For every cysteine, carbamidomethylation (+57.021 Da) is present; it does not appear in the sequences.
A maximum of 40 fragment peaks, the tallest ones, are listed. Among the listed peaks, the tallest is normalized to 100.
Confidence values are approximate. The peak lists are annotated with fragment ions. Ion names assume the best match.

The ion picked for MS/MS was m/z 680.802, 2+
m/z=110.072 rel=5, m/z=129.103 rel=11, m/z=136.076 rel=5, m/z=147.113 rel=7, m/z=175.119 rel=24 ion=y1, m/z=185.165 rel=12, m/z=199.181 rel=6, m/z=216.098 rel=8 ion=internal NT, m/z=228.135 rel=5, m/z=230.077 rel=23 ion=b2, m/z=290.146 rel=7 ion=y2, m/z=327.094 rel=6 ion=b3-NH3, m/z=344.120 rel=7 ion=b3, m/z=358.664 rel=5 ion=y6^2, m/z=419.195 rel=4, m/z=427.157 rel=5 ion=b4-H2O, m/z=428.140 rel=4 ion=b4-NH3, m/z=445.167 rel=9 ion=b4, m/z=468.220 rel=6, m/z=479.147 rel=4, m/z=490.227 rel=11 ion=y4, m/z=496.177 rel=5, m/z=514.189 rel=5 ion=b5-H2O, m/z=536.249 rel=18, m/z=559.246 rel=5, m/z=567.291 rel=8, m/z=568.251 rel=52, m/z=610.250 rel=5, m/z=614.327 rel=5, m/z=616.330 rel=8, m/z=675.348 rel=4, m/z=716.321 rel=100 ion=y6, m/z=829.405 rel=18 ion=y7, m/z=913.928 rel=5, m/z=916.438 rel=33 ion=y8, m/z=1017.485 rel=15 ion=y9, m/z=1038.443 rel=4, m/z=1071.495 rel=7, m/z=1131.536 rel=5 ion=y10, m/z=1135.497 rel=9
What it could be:
1) DNNTSLPEAEDR	confident, 99%
PTMs: none | Molecular formula: C53H85N17O25 | Theoretical neutral mass: 1359.5903 Da | Explained intensity: 59% | Source protein: Uricase (Esi_0384_0022, D8LM50) | Location: 175-186 | Species: Ectocarpus siliculosus | Residues the ladder does not order: D1-N2, P7-E8, A9-E10

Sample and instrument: Taxon: Ectocarpus siliculosus. Experimental condition: strain: Ec32; material: histones from isolated nuclei; extract: acid-extracted histones, SDS-PAGE gel band, protease digest. Digested with trypsin. Acquisition: HCD on Q Exactive HF-X.